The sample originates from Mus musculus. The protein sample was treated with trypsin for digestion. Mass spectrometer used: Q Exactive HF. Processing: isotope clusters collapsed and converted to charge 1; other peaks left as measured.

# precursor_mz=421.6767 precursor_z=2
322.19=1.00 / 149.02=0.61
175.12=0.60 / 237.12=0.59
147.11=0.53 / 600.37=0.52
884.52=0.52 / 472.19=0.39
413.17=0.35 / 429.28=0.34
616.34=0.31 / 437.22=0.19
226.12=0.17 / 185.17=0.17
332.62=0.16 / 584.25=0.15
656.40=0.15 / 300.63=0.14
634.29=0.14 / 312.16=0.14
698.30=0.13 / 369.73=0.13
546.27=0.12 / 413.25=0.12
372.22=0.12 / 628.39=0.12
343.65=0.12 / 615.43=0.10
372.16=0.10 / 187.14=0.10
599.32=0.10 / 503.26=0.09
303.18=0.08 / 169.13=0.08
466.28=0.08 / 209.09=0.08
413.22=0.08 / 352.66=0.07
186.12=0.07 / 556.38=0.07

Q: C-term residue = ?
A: Arginine, R.

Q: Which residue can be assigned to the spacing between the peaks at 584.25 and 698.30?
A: The residue matching the gap of 114.05 is asparagine (N), residue mass 114.04.

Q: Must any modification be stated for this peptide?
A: Yes. To be listed: oxidation on M4.

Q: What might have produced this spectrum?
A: GSNM[Oxidation]DFR
Match confidence: very high

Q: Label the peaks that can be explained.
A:
| m/z | ion |
|---|---|
| 175.12 | y1 +R |
| 322.19 | y2 +F |
| 437.22 | y3 +D |
| 584.25 | y4 +M[Oxidation] |
| 698.30 | y5 +N |
| 634.29 | y5-CH4SO |

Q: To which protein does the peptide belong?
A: Eukaryotic translation initiation factor 4H (Eif4h, Q9WUK2), residues 192 to 198; number of other genes with the same peptide: 1.

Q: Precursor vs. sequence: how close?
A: Since the calculated m/z is 421.6767, the error works out to 0.0 ppm.

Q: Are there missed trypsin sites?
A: None were missed.